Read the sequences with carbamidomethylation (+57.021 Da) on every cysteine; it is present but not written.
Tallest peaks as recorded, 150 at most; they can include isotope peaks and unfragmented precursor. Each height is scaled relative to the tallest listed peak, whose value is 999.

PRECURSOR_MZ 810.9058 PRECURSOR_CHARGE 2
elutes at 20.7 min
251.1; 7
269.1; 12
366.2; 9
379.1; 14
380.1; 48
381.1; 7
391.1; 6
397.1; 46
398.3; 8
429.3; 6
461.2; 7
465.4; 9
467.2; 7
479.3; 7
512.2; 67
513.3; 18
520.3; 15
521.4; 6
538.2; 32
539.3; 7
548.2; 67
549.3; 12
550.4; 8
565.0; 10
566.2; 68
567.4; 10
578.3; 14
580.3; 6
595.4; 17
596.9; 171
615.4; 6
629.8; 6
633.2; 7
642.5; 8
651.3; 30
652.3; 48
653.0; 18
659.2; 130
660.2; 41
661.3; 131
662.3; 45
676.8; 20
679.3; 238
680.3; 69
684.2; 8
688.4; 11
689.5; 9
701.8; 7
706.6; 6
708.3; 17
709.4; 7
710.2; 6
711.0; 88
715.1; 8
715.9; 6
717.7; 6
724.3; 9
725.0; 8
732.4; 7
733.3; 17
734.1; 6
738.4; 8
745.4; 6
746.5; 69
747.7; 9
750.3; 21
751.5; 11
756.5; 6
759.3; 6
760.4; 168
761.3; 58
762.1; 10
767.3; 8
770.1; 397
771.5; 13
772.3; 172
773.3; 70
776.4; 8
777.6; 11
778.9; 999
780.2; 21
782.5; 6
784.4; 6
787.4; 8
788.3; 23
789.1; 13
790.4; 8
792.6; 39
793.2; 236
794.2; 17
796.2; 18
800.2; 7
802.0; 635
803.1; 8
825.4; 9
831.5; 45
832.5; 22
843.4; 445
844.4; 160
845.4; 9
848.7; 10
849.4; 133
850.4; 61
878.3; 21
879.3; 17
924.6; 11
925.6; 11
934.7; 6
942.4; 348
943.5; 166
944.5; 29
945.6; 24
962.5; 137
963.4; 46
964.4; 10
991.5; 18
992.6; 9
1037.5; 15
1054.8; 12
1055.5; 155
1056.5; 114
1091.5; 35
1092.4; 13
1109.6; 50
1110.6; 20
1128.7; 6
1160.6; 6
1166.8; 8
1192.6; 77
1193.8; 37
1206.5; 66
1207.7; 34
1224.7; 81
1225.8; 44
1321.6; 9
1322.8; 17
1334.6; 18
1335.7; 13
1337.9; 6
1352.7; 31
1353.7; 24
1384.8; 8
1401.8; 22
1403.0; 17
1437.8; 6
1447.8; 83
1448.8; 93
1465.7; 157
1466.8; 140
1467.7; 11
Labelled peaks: precursor-H2O++ = 802.0 | y7 = 843.4 | y8 = 942.4 | b6 = 679.3 | y6 = 772.3 | y10++ = 596.9 | b7-H2O = 760.4 | y8 13C = 943.5 | y7 13C = 844.4 | b13 = 1465.7 | y9 = 1055.5 | b13 13C = 1466.8 | b9 = 962.5 | b8 = 849.4 | b6-H2O = 661.3 | y5 = 659.2 | y9 13C = 1056.5 | b13-NH3 = 1448.8 | y12++ = 711.0 | b13-H2O = 1447.8 | b11 = 1224.7 | y10 = 1192.6 | y6 13C = 773.3 | b6 13C = 680.3 | y13++ = 746.5 | b5 = 566.2 | b5-H2O = 548.2 | y4 = 512.2 | b11-H2O = 1206.5 | b8 13C = 850.4 | b7-H2O 13C = 761.3 | b10 = 1109.6 | y11-H2O++ = 652.3 | y3-NH3 = 380.1 | y3 = 397.1 | b9 13C = 963.4 | b8-H2O = 831.5 | b11 13C = 1225.8 | y5 13C = 660.2 | b10-H2O = 1091.5 | b11-H2O 13C = 1207.7 | a5 = 538.2 | b12 = 1352.7 | a6 = 651.3 | b12 13C = 1353.7 | b8-H2O 13C = 832.5 | a7 = 750.3 | b12++ = 676.8 | b10 13C = 1110.6 | y4 13C = 513.3 | b10-H2O 13C = 1092.4 | b5-H2O 13C = 549.3 | b5 13C = 567.4 | y3 13C = 398.3 | y3-NH3 13C = 381.1
Candidate peptides:
1) EAVEHLVALM[Oxidation]DQLH - 99%
Modifications: oxidation on M10
Elemental formula: C70H113N19O23S
Precursor error: -0.4 ppm
Matched intensity: 66%
Bonds covered: 12 of 13
Neutral mass: 1619.797 Da

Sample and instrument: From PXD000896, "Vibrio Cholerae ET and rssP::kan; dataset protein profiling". The sample is from Vibrio cholerae. Recorded for this sample: strain: N16961 (El Tor O1); material: culture supernatant; genotype: rssP::kan (rhombosortase VC1981 insertion mutant); medium: LB broth; fraction: gel segment 10. The protein sample was treated with trypsin for digestion. These spectra were measured on LTQ Orbitrap Velos. MS2 resolution: low (0.5 m/z tolerance).